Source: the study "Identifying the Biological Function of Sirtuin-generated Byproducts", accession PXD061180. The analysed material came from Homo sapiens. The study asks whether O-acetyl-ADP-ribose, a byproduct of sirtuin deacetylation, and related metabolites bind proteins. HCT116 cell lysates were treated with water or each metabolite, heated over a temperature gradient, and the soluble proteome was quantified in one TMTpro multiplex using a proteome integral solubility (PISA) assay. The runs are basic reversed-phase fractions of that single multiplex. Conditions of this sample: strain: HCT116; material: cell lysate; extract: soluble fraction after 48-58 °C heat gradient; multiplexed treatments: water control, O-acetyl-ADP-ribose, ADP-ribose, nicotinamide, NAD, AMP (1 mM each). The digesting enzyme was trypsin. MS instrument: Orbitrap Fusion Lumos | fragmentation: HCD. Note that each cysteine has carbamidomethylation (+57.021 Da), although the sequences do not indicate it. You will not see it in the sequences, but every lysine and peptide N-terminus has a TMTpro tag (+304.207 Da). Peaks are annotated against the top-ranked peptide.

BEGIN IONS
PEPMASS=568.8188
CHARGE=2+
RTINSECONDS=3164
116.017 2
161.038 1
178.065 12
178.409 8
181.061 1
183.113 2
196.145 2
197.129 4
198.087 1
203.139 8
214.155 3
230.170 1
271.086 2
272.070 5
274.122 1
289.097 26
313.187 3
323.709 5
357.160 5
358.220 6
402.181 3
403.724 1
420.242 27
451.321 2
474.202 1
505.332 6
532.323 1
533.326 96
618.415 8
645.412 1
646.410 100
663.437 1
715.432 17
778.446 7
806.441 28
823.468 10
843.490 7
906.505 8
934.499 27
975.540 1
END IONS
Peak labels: 646.410: b3 | 533.326: b2 | 806.441: b4 | 420.242: b1 | 934.499: b5 | 289.097: int. CQ | 203.139: y2 | 618.415: a3 | 906.505: a5 | 778.446: a4 | 505.332: a2 | 402.181: int. ICQ | 313.187: y3-H2O | 274.122: int. IC | 474.202: y4-NH3
Suggested sequence: DIICQIA (high)
Elemental formula: C43[13C]7H86N10[15N]2O15S | Calculated mass: 1135.6232 Da | Precursor error: -0.1 ppm | Explained intensity: 77% | Backbone bonds with an ion: 5 of 6 | Source protein: Large ribosomal subunit protein uL18 (RPL5, P46777) | Position in protein: 59-65 | Precursor neutral mass: 1135.623 Da